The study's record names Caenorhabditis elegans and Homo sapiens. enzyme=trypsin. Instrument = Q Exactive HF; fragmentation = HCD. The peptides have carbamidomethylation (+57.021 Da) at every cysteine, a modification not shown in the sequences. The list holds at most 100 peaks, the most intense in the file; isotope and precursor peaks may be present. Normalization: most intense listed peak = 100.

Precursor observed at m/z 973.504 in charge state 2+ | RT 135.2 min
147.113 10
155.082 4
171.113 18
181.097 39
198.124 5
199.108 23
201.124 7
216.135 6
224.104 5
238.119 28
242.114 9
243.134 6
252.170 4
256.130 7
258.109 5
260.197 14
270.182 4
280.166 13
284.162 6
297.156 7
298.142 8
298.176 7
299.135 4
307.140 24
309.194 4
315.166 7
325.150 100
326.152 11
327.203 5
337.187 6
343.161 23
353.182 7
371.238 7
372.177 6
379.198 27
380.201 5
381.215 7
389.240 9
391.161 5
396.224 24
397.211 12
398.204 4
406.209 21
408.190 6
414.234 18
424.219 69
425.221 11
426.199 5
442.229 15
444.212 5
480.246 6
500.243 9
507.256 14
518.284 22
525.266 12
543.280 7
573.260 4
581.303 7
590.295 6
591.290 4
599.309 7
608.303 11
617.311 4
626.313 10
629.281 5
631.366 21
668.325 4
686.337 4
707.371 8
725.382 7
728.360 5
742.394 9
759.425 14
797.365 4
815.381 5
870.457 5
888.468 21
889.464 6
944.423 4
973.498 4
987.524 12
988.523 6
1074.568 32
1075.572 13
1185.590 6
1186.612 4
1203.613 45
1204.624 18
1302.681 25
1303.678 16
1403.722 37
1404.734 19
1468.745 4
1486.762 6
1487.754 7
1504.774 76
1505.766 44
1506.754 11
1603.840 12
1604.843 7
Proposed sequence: SGPTVTTVESVEQLEELK - 99%
Modified residues: none
Molecular formula: C83H140N20O33
Monoisotopic mass: 1944.9892 Da
Intensity explained: 73%
Cleavages seen: 14 of 17
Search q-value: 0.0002
Protein: Protein disulfide-isomerase 1 (pdi-1, Q17967)
Organism: Caenorhabditis elegans
Stretches of unproven order: S1-P3, S10-V11
Fragment matches:
mz,ion
147.113,y1
155.082,internal GP
171.113,internal PT-CO
181.097,internal PT-H2O
199.108,internal PT
201.124,internal TV
224.104,b3-H2O
238.119,internal GPT-H2O
242.114,b3
243.134,internal LE
256.130,internal GPT
258.109,internal EQ
260.197,y2
280.166,internal PTV-H2O
298.176,internal PTV
315.166,a4
325.150,b4-H2O
326.152,b4-H2O isotope
343.161,b4
372.177,internal LEE
389.240,y3
414.234,a5
424.219,b5-H2O
425.221,b5-H2O isotope
442.229,b5
444.212,internal SVEQ
518.284,y4
525.266,b6-H2O
543.280,b6
626.313,b7-H2O
631.366,y5
725.382,b8-H2O
742.394,y6-NH3
759.425,y6
870.457,y7-H2O
888.468,y7
889.464,y7 isotope
973.498,precursor 2+
1074.568,y9
1075.572,y9 isotope
1185.590,y10-H2O
1203.613,y10
1204.624,y10 isotope
1302.681,y11
1303.678,y11 isotope
1403.722,y12
1404.734,y12 isotope
1486.762,y13-H2O
1487.754,y13-NH3
1504.774,y13
1505.766,y13 isotope
1603.840,y14
1604.843,y14 isotope